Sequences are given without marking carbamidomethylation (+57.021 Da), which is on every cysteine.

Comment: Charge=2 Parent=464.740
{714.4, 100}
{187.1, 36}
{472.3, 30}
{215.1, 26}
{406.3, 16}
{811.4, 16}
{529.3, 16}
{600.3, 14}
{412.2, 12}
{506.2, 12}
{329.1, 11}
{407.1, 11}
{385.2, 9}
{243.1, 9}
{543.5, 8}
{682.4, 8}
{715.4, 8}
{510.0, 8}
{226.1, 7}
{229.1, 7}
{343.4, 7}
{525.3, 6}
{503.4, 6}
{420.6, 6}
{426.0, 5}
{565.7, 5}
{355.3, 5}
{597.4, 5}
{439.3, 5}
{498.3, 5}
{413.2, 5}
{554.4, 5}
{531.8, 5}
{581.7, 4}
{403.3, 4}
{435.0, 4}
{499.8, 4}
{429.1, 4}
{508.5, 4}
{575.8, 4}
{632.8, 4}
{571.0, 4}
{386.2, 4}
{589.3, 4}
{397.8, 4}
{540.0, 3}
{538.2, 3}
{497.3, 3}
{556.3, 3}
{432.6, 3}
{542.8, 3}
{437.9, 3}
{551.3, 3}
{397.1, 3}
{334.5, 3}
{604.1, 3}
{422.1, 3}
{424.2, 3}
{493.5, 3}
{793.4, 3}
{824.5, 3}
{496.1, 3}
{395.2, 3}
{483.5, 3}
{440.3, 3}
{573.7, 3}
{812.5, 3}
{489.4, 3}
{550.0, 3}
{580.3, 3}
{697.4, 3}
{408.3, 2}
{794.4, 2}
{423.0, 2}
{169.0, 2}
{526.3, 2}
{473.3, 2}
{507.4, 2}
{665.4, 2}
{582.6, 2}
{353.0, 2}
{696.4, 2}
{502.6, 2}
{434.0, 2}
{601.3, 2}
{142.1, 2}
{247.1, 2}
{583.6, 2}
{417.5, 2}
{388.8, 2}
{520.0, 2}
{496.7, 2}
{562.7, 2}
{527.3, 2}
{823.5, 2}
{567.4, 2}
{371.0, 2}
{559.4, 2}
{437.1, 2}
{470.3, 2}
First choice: DVNKPGAEV
Match confidence: 0.99
Other possibilities: n/a
PTMs: none | Cleavages seen: 5 of 8 | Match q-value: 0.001 | Protein: Eukaryotic translation initiation factor 2 subunit gamma (tif213, Q09130) | Organism: Schizosaccharomyces pombe | Precursor neutral mass: 927.465 Da | Order not fixed by the main ion series: D1-V2, P5-A7
Fragment assignments:
187.1,a2
215.1,b2
247.1,y2
329.1,b3
406.3,b8++
472.3,y5
473.3,y5 M+1
600.3,y6
601.3,y6 M+1
682.4,b7
697.4,y7-NH3
714.4,y7
715.4,y7 M+1
793.4,b8-H2O
811.4,b8
812.5,b8 M+1

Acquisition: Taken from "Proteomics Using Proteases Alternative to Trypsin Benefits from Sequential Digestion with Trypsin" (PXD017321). Material from Schizosaccharomyces pombe OY26 was analysed. The study compares proteases alternative to trypsin (elastase, AspN, GluC, chymotrypsin, proteinase K), alone or in sequential digestion with trypsin, for protein identification and sequence coverage in fission yeast whole cell lysates. The runs deposited here are replicate digests of one lysate with AspN or GluC. Protein cleavage by Asp-N. Which instrument and fragmentation? LTQ Orbitrap Elite and CID. Fragment masses are of low resolution, good to about 0.5 m/z.